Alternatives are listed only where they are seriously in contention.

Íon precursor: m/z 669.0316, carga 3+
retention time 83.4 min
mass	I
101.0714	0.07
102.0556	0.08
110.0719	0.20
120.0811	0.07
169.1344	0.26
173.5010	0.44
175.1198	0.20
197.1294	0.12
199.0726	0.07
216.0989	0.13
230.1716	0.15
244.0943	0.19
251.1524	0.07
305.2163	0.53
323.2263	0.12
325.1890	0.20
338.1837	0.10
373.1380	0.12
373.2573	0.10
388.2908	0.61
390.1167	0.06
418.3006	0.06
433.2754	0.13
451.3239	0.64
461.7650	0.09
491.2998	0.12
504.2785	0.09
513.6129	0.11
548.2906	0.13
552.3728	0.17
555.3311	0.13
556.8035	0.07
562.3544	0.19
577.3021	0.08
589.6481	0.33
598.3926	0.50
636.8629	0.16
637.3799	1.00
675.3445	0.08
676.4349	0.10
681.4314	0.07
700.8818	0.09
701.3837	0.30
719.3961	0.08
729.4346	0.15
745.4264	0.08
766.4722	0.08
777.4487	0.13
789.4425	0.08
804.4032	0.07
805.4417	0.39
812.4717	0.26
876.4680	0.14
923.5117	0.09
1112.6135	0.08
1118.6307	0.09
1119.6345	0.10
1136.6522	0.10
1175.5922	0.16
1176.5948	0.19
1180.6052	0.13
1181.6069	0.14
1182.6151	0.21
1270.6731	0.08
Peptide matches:
* NEEK[TMTpro]PVQM[Oxidation]MFK[TMTpro] | 0.75
* NEEK[TMTpro]PVQMM[Oxidation]FK[TMTpro] | 0.25
These differ only in where the modification sits.
Precursor neutral mass: 2004.073 Da
Fragment annotation (best match):
101.0714 → imm. Q
102.0556 → imm. E
120.0811 → imm. F
216.0989 → a2
244.0943 → b2
305.2163 → intact tag
325.1890 → PVQ internal
373.1380 → b3
451.3239 → y1
556.8035 → b7-NH3++
598.3926 → y2
729.4346 → y3
777.4487 → a4
805.4417 → b4
812.4717 → y4-CH4SO
876.4680 → y4
1136.6522 → y7-CH4SO

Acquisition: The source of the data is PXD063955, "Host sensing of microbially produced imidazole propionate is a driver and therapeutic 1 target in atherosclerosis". The sample material stems from Mus musculus. Proteins were digested with trypsin. Peptides were fragmented with HCD and the spectra were recorded on Orbitrap Fusion.